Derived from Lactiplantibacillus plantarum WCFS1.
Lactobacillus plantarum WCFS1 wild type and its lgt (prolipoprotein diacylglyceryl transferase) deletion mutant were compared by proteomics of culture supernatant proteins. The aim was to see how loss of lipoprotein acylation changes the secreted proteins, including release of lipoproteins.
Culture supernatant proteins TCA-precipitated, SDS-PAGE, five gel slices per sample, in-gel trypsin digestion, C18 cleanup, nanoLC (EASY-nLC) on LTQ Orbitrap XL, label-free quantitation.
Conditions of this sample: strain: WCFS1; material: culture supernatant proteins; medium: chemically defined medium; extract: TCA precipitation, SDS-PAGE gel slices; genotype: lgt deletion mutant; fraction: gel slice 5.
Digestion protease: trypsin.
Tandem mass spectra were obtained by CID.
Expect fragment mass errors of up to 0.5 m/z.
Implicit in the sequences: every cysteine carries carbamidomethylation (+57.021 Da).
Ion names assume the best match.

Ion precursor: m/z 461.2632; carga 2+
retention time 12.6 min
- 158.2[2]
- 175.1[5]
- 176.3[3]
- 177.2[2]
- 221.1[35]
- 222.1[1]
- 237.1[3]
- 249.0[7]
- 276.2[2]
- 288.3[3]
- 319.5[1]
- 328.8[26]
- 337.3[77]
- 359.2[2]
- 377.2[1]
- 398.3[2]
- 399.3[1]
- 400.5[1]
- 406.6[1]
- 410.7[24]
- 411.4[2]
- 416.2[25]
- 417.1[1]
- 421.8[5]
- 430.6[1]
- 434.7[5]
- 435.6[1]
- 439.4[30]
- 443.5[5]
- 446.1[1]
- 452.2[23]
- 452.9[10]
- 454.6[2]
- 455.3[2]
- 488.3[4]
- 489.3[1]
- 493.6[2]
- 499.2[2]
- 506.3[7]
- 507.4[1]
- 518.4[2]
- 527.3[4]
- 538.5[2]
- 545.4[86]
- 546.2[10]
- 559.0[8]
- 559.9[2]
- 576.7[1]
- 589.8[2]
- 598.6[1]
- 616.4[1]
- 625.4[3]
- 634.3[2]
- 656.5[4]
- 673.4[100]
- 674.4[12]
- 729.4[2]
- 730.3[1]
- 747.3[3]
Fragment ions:
mz,ion
175.1,y1
288.3,y2
416.2,y3
545.4,y4
673.4,y5
337.3,y5^2+
410.7,y6^2+
249.0,b2
506.3,b4
747.3,b6
527.3,y4-H2O
656.5,y5-NH3
359.2,b3-H2O
488.3,b4-H2O
221.1,a2
452.2,parent-H2O^2+
417.1,y3 M+1
507.4,b4 M+1
546.2,y4 M+1
674.4,y5 M+1
Peptide candidates:
* TFKEQLR, very high
Monoisotopic mass: 920.5080 Da | Matched intensity: 75% | Organism: Lactiplantibacillus plantarum | Measured neutral mass: 920.512 Da